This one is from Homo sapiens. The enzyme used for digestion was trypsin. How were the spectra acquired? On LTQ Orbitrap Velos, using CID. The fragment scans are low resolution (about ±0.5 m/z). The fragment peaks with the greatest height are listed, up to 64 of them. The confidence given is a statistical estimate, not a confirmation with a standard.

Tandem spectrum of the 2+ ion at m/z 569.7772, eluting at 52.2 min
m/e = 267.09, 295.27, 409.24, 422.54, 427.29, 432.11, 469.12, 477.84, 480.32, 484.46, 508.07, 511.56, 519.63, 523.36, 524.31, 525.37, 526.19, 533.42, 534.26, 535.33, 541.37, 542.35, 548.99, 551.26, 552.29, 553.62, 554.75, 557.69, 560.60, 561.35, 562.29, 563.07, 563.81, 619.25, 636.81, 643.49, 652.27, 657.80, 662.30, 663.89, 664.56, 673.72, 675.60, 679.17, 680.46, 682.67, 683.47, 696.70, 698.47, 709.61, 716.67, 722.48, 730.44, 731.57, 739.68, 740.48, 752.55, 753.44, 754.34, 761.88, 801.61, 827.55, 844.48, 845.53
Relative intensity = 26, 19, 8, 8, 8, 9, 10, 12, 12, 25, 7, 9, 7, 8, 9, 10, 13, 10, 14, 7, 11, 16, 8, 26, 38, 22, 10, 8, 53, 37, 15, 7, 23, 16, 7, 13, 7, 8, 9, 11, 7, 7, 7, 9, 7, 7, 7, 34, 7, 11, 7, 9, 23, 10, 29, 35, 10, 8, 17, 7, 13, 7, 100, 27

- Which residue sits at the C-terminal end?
  It is lysine (K).

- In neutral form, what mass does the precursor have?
  Neutral mass: 1137.540 Da; formula: (m/z − 1.00728) × 2.

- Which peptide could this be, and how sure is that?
  FFNSYYIGK [fairly confident]

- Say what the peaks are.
  480.32 y4; 643.49 y5; 730.44 y6; 844.48 y7; 295.27 b2; 409.24 b3; 560.60 p-H2O++; 731.57 y6 isotope; 845.53 y7 isotope

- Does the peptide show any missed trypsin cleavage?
  There are none.